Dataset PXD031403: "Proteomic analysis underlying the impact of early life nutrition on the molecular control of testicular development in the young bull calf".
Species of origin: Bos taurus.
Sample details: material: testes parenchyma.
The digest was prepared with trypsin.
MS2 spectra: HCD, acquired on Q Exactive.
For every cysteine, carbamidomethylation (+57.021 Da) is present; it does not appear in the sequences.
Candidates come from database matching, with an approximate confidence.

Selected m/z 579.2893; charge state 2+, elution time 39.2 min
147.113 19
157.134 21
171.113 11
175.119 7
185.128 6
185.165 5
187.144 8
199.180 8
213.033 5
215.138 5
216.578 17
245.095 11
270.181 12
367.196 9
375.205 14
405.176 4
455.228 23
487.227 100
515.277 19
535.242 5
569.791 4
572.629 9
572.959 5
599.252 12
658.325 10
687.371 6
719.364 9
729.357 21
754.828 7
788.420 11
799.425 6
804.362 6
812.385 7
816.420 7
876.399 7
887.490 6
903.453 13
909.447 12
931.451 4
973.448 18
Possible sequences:
  ALPM(ox)AGPEPMK (firm, 99%)
Calculated mass: 1156.5621 Da
Precursor mass error: +1.7 ppm
Backbone bonds with an ion: 6 of 10
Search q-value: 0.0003
Order not fixed by the main ion series: A1-L2, G6-E8, P9-M10
Fragment assignments:
| m/z | ion |
|---|---|
| 147.113 | y1 |
| 375.205 | y3 |
| 658.325 | y6 |
| 729.357 | y7 |
| 876.399 | y8 |
| 973.448 | y9 |
| 487.227 | y9 2+ |
| 185.128 | b2 |
| 909.447 | y9-CH4SO |
| 455.228 | y9-CH4SO 2+ |
| 816.420 | b9-CH4SO |
| 157.134 | a2 |
| 245.095 | int(PM(ox)) |
| 599.252 | int(PM(ox)AGPE) |